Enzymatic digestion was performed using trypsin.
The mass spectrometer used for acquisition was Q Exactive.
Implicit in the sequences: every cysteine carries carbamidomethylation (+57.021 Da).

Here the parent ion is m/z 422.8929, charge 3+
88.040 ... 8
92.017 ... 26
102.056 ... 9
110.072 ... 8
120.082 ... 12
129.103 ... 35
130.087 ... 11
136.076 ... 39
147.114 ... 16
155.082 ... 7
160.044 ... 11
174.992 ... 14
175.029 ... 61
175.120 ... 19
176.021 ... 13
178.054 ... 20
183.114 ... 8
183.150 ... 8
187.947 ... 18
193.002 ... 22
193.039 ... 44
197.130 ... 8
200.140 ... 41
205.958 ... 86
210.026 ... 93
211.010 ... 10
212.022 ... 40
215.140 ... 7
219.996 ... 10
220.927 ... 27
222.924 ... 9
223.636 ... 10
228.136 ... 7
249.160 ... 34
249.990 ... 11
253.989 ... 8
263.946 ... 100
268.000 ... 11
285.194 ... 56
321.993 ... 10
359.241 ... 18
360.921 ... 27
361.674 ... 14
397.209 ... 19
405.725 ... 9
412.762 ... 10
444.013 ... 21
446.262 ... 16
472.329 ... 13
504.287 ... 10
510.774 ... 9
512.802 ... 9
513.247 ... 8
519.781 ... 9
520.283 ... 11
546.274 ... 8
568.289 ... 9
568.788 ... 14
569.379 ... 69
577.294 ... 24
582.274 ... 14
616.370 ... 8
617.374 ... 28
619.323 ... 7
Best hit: LDVLKDVPTTK and a calcium ion in place of two protons (+37.947 Da), position not fixed by the fragments
How sure: low, 40%
Marked peaks:
mz,ion
88.04,imm D
129.10,y1-H2O
130.09,y1-NH3
147.11,y1
223.64,y4^2
361.67,b6^2
446.26,y4
510.77,y9-H2O^2
519.78,y9^2
520.28,y9^2 iso1
568.29,y10-H2O^2
568.79,y10-NH3^2
577.29,y10^2